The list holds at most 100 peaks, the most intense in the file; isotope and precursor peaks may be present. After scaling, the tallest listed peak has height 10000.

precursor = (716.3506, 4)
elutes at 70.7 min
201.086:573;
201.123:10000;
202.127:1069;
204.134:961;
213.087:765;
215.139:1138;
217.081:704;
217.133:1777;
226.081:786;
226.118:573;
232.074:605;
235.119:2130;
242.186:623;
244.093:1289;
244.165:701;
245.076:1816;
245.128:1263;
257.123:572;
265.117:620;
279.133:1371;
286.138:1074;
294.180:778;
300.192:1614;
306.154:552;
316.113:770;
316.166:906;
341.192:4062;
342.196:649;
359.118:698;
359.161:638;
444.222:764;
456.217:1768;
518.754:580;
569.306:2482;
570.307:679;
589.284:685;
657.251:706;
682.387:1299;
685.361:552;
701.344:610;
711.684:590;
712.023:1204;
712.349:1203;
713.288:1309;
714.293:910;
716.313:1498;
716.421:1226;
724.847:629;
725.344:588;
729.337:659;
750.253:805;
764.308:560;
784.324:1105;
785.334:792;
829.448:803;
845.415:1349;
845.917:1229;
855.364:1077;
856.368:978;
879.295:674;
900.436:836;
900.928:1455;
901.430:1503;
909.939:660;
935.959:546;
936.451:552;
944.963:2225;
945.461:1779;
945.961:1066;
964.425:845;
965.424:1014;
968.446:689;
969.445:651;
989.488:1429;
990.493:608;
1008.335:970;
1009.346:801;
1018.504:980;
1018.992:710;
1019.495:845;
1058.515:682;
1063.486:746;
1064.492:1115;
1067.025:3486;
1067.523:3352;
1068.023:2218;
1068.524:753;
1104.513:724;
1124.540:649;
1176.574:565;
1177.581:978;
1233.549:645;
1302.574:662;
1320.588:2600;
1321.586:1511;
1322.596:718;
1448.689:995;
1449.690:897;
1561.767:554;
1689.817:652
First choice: SLVADENPFAQGALKSEDC[Carbamidomethyl]FILDHGK isolated at M+1
Confidence: fairly confident
PTMs: carbamidomethylation on C19
Elemental formula: C125H193N33O42S
Calculated monoisotopic mass: 2860.3702 Da
Matched intensity: 68%
Backbone bonds with an ion: 18 of 25
Protein: Gelsolin (GSN, P06396)
Residues: 313-338
Species: Homo sapiens
Precursor neutral mass: 2861.373 Da (M+1 peak)
Peak identities: 204.13 y2, 341.19 y3, 456.22 y4, 569.31 y5, 682.39 y6, 829.45 y7, 989.49 y8, 1104.51 y9, 1233.55 y10, 1320.59 y11, 1448.69 y12, 724.85 y12++, 1561.77 y13, 1689.82 y15, 845.42 y15++, 944.96 y17++, 1018.50 y18++, 1067.03 y19++, 711.68 y19+++, 201.12 b2, 300.19 b3, 729.34 b7, 1302.57 y11-H2O, 900.44 y16-H2O++, 900.93 y16-NH3++, 935.96 y17-H2O++, 1058.52 y19-NH3++, 701.34 a7, 217.08 internal SE, 217.13 internal PF-CO, 226.08 internal EN-H2O, 242.19 internal LK, 244.09 internal EN, 245.08 internal DE, 245.13 internal PF, 257.12 internal AQG, 286.14 internal VAD, 316.11 internal ADE, 316.17 internal PFA, 359.12 internal DEN, 444.22 internal PFAQ, 202.13 b2 isotope, 342.20 y3 isotope, 570.31 y5 isotope, 712.02 y19+++ isotope, 725.34 y12++ isotope, 845.92 y15++ isotope, 901.43 y16-NH3++ isotope, 945.46 y17++ isotope, 945.96 y17++ 2nd isotope, 990.49 y8 isotope, 1067.52 y19++ isotope, 1068.02 y19++ 2nd isotope, 1068.52 y19++ 3rd isotope, 1321.59 y11 isotope, 1322.60 y11 2nd isotope, 1449.69 y12 isotope

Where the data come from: Organism(s): Homo sapiens. Conditions of this sample: clinical group: rheumatoid arthritis; material: CD8+ T cells; method: LC-MS/MS Q Exactive. Fragmentation mode: HCD.